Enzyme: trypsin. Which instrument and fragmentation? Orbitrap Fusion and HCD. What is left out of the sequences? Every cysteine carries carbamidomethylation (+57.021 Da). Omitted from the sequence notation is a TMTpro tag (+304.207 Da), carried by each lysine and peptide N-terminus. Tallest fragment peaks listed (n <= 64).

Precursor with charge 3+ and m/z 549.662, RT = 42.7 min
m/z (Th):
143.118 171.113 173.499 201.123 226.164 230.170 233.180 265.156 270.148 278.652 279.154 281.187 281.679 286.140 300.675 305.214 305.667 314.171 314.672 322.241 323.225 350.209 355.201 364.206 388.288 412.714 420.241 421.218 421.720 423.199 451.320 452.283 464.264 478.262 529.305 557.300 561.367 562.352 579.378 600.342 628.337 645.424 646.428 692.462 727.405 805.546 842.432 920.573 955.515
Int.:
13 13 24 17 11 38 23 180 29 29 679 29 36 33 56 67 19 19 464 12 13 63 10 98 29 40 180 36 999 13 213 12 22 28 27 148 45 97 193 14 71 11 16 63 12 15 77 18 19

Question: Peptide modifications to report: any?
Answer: No, nothing to report.

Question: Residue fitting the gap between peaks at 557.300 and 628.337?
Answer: Measured gap 71.037 versus residue mass 71.037: a match to alanine (A).

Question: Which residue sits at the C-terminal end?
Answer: The residue is lysine (K).

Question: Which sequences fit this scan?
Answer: DHAVDLIQK [near certain]

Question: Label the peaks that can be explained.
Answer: 143.118 int(AV-CO) | 171.113 int(AV) | 226.164 y1^2 | 270.148 b2-H2O^2 | 279.154 b2^2 | 281.679 y2-NH3^2 | 286.140 int(AVD) | 305.214 intact tag | 305.667 b3-H2O^2 | 314.672 b3^2 | 355.201 b4-H2O^2 | 364.206 b4^2 | 412.714 b5-H2O^2 | 420.241 b1 | 421.720 b5^2 | 423.199 int(HAVD) | 451.320 y1 | 478.262 b6^2 | 529.305 a2 | 557.300 b2 | 561.367 y2-H2O | 562.352 y2-NH3 | 579.378 y2 | 600.342 a3 | 628.337 b3 | 692.462 y3 | 727.405 b4 | 805.546 y4 | 842.432 b5 | 920.573 y5 | 955.515 b6